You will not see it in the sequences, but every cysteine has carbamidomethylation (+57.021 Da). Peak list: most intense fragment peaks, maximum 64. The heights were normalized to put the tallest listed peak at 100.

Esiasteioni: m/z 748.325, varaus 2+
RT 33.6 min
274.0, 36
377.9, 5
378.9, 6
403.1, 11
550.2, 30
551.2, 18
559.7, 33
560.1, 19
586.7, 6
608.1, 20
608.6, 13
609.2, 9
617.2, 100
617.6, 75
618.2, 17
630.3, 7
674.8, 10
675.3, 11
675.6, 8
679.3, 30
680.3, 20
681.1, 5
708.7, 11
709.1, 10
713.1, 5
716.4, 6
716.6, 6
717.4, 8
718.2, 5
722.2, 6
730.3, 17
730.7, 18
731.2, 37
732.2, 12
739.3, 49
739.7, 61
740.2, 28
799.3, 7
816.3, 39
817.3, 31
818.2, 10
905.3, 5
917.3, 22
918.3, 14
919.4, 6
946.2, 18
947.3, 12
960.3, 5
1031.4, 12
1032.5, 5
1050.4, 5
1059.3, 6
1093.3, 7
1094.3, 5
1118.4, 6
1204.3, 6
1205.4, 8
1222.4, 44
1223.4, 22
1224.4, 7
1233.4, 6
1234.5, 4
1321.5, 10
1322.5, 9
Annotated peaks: [(274.0, "y2"), (403.1, "y3"), (550.2, "y4"), (679.3, "y5"), (816.3, "y6"), (917.3, "y7"), (1031.4, "y8"), (1118.4, "y9"), (559.7, "y9^2"), (1233.4, "y10"), (617.2, "y10^2"), (674.8, "y11^2"), (377.9, "b3"), (946.2, "b8"), (1093.3, "b9"), (1222.4, "b10"), (1321.5, "b11"), (1204.3, "b10-H2O"), (1205.4, "b10-NH3"), (739.7, "p-H2O^2"), (918.3, "y7 13C"), (947.3, "b8 13C"), (1032.5, "y8 13C"), (1094.3, "b9 13C"), (1223.4, "b10 13C"), (1234.5, "y10 13C"), (1322.5, "b11 13C")]
Hits:
  FDDSNTHEFEVR | 99%
Modified residues: none; Theoretical neutral mass: 1494.6375 Da; Matched intensity: 51%; Backbone bonds with an ion: 11 of 11; Measured neutral mass: 1494.635 Da; Residues whose order the peaks leave open: none

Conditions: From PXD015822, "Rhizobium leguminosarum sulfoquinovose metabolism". The sample material stems from Rhizobium cf. leguminosarum. Sample conditions: material: whole cell lysate; treatment: sulfoquinovose. Proteins were digested with trypsin. Instrument: LTQ Orbitrap Elite; fragmentation: CID. MS2 resolution: low (0.5 m/z tolerance).